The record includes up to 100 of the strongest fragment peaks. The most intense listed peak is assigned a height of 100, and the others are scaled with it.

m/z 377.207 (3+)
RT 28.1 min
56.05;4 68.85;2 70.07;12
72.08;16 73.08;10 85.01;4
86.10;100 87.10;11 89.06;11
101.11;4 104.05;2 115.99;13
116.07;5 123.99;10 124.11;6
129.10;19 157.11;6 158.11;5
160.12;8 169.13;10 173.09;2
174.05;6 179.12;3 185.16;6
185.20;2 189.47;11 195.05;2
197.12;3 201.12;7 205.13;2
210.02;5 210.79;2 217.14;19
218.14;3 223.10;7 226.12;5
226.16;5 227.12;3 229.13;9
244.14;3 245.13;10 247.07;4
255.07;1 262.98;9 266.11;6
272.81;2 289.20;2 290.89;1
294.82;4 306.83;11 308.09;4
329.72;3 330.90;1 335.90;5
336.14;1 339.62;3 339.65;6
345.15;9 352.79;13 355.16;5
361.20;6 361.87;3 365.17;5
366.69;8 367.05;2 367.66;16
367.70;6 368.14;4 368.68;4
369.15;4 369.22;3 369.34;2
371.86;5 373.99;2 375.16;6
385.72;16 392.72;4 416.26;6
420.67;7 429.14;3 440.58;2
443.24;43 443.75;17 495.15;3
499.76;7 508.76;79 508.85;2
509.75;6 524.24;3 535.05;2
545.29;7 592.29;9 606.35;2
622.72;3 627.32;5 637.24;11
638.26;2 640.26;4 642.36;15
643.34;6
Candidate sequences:
1. LMDKPEQIR [tentative, 50%]
Neutral mass: 1128.599 Da
Annotated peaks: 416.26 [y3], 642.36 [y5], 443.24 [y7++], 508.76 [y8++], 245.13 [b2], 157.11 [y1-H2O], 499.76 [y8-H2O++], 227.12 [b2-H2O], 217.14 [a2], 355.16 [internal PEQ], 70.07 [Imm-P], 86.10 [Imm-L/I], 104.05 [Imm-M], 218.14 [a2 13C]

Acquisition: Sample from Haloferax mediterranei ATCC 33500. Conditions of this sample: strain: R-4 (ATCC 33500); material: membrane fraction (detergent micelles); genotype: wild type; treatment: anaerobic with 50 mM nitrate (denitrifying); time: 6 days anaerobic incubation; medium: 20% salt water with 0.5% yeast extract; extract: Triton X-100 solubilised membrane proteins; method: reversed-phase peptide LC, positive ESI QTOF, Auto MS/MS. Protease used: trypsin. Peptide fragmentation: CID.